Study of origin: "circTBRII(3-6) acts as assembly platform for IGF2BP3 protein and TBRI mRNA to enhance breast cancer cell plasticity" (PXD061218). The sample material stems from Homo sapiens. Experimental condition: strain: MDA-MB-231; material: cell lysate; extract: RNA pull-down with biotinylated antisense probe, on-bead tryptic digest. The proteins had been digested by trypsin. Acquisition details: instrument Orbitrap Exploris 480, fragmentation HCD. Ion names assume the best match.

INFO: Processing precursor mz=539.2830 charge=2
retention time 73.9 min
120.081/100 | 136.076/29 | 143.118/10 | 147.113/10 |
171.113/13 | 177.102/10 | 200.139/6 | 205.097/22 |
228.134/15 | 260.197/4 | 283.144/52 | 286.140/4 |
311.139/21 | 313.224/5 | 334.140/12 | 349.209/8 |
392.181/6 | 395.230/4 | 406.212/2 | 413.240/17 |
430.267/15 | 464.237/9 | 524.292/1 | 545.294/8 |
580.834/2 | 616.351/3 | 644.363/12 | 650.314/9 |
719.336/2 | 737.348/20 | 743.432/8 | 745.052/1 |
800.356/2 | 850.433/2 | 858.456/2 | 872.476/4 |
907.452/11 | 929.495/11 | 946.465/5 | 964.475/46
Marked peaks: y1 = 147.113 | y3 = 349.209 | y4 = 464.237 | y5 = 650.314 | y6 = 737.348 | y7 = 850.433 | y8 = 907.452 | y9 = 964.475 | b2 = 171.113 | b3 = 228.134 | y6-H2O = 719.336 | y9-H2O = 946.465 | a2 = 143.118 | a3 = 200.139
Plausible peptides: {"IGGLSWDTTK": "99%"}
PTMs: none
Theoretical neutral mass: 1076.5502 Da
Precursor error: +1.1 ppm
Intensity explained: 31%
Backbone bonds with an ion: 8 of 9
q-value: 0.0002
Observed mass: 1076.551 Da
Stretches of unproven order: none